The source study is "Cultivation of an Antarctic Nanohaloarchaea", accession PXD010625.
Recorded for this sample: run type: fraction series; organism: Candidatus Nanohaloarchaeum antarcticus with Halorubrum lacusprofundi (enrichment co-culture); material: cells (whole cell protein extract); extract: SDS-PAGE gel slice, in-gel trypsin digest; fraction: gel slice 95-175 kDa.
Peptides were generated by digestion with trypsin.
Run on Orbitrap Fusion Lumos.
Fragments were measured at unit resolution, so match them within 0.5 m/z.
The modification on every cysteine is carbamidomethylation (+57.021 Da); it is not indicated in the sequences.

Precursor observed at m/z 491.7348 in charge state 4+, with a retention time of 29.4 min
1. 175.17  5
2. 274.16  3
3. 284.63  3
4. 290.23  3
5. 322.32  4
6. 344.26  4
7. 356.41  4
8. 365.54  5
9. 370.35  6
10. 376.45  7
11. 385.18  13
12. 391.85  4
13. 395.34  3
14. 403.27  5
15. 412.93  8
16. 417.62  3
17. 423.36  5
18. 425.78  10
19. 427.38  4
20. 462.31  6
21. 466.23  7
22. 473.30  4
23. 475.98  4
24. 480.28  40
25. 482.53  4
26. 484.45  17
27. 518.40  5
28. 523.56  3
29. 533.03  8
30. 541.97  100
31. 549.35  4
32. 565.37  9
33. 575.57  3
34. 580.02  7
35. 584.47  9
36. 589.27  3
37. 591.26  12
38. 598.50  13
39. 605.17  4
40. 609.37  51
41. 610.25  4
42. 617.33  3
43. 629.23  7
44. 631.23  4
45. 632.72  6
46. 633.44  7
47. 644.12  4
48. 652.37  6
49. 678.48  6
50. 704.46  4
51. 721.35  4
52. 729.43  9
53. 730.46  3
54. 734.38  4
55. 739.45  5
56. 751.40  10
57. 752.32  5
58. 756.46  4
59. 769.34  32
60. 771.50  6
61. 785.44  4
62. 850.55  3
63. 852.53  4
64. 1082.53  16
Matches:
  HKEAVSSLDDLCEGTFR (confidence 0.99)
Modified residues: only the fixed ones
Formula: C82H130N24O30S
Monoisotopic mass: 1962.9105 Da
Precursor error: -0.2 ppm
Explained intensity: 68%
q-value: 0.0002
Residues whose order the peaks leave open: H1-E3
Labelled peaks:
* 541.97 = b10++
* 609.37 = y5
* 480.28 = y4
* 769.34 = y6
* 484.45 = b9++
* 1082.53 = b10
* 598.50 = b11++
* 385.18 = y6++
* 591.26 = y5-H2O
* 751.40 = y6-H2O
* 565.37 = b5
* 533.03 = b10-H2O++
* 466.23 = b4
* 462.31 = y4-H2O
* 652.37 = b6
* 678.48 = b12++
* 771.50 = b14++
* 423.36 = y3
* 739.45 = b7
* 175.17 = y1
* 322.32 = y2
* 852.53 = b8
* 785.44 = y14++
* 721.35 = b7-H2O
* 610.25 = y5 M+1
* 395.34 = b3